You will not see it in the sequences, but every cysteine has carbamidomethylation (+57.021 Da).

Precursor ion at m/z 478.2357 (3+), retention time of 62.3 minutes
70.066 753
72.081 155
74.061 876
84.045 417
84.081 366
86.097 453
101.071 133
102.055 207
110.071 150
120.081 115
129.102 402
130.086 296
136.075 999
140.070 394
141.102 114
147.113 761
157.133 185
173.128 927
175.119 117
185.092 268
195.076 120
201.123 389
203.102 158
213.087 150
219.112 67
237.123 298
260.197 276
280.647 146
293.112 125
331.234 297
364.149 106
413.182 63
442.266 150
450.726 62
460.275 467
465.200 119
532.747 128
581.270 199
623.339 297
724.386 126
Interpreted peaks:
175.119,y1
280.647,y4++
532.747,y10++
581.270,y11++
201.123,b2
74.061,a1
173.128,a2
70.066,immonium P
72.081,immonium V
120.081,immonium F
Best hit: TVAPGAGGFDDRNR (0.90)
Mods: none | Formula: C59H93N21O21 | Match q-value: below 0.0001 | Source protein: Coatomer subunit alpha (TRIADDRAFT_24616, B3RTT6) | Precursor neutral mass: 1431.685 Da | Stretches of unproven order: T1-V2, G5-D10, D11-N13
Another precursor seems to contribute: ETTYEAIK [z=2] - y1 147.113, y2 260.197, y3 331.234, y4 460.275, y5 623.339, y6 724.386

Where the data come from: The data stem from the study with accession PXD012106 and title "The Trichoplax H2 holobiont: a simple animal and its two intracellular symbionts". Organism(s): Trichoplax sp. H2. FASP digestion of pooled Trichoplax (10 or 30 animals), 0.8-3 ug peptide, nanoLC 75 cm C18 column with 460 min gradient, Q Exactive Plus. The sample: material: whole animals. Protease: trypsin. Ion dissociation was performed by HCD.